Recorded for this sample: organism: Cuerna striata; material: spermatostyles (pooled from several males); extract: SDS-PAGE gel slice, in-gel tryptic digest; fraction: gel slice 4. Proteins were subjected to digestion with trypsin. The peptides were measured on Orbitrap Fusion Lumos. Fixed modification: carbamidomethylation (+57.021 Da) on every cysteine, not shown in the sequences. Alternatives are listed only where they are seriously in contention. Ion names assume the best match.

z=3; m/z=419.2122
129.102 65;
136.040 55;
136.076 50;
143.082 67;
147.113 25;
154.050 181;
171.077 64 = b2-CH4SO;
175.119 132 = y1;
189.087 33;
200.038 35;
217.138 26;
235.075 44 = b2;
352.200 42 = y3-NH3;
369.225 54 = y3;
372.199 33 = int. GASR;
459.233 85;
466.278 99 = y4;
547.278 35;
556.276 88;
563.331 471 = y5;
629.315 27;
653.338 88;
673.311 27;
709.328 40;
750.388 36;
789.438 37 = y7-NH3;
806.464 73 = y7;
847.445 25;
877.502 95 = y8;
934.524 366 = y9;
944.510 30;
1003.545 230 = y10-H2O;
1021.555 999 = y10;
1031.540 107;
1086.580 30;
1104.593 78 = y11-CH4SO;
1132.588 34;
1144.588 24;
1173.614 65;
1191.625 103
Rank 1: SM[Oxidation]SGASRPPPPR [0.99]
Formula: C51H86N18O17S; Monoisotopic mass: 1254.6139 Da; Matched intensity: 67%; Cleavages seen: 8 of 11; Measured neutral mass: 1254.615 Da